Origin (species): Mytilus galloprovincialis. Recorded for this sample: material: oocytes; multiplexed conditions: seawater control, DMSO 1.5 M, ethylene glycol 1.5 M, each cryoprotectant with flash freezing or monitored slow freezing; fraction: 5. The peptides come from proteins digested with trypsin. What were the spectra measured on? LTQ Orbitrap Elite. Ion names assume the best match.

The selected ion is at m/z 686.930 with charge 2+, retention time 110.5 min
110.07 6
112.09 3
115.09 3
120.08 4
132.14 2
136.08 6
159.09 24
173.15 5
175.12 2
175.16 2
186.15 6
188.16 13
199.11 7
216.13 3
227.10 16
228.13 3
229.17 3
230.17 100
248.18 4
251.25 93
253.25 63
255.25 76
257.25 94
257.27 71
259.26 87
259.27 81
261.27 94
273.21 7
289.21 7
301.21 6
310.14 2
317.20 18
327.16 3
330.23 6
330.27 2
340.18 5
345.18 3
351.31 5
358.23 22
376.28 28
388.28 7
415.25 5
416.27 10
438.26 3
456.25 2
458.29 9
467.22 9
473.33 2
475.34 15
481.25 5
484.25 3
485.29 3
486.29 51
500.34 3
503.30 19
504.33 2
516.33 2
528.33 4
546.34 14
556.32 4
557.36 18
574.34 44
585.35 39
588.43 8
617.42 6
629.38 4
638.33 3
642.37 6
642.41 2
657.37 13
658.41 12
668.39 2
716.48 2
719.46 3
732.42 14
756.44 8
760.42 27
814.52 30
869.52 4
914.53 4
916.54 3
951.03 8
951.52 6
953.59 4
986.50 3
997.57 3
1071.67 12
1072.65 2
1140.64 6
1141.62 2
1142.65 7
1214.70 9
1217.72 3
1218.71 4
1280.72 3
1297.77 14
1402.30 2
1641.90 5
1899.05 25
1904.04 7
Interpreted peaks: 230.17 tag ion, 273.21 a(1)+, 301.21 b(1)+, 376.28 y(1)+, 415.25 b(2)+, 500.34 a(3)+, 504.33 y(2)+, 528.33 b(3)+, 617.42 y(3)+, 629.38 a(4)+, 657.37 b(4)+, 716.48 y(4)+, 756.44 b(5)+, 869.52 b(6)+, 997.57 b(7)+, 1072.65 y(7)+
Proposed peptide: [TMT6plex]-ANLEVLQK[TMT6plex], high
PTMs: a TMT 6/10/11-plex tag on the N-terminus and a TMT 6/10/11-plex tag on K8 | Chemical formula: C56[13C]8H111N13[15N]2O17 | Theoretical neutral mass: 1371.8491 Da | Explained intensity: 13% | Bond coverage: 7 of 7 | Measured neutral mass: 1371.845 Da | Order not shown by the fragments: none
Looks chimeric with: [TMT6plex]-SVSAWPETRPEIVK[TMT6plex] [z=3] - 416.27 b(2)+, 475.34 y(2)+, 503.30 b(3)+, 574.34 b(4)+, 588.43 y(3)+, 760.42 b(5)+, 814.52 y(5)+, 986.50 b(7)+, 1071.67 y(7)+, 1297.77 y(9)+, 1641.90 y(12)+